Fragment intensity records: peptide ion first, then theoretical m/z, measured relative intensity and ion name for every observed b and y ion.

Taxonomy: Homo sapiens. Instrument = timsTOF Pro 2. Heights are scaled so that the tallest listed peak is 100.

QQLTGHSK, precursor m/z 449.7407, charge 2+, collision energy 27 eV
428.225=100 = y4
371.204=84 = y3
529.273=58 = y5
642.357=56 = y6
752.369=56 = b7

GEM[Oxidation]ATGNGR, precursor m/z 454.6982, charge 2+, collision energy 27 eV
334.107=100 = b3
403.205=65 = y4
575.290=44 = y6
504.252=25 = y5
722.325=23 = y7

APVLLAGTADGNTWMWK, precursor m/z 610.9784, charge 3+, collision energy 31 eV
333.192=100 = y2
622.392=77 = b7
650.312=77 = y4
922.424=77 = y7
565.371=68 = b6
519.229=66 = y8++
464.233=61 = y3
381.250=56 = b4
494.334=44 = b5
751.360=37 = y5
865.403=34 = y6
723.440=21 = b8
1037.451=16 = y8

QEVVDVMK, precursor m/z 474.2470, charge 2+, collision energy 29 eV
690.385=100 = y6
258.108=84 = b2
591.317=78 = y5
377.222=76 = y3
492.249=76 = y4
670.341=62 = b6
278.153=32 = y2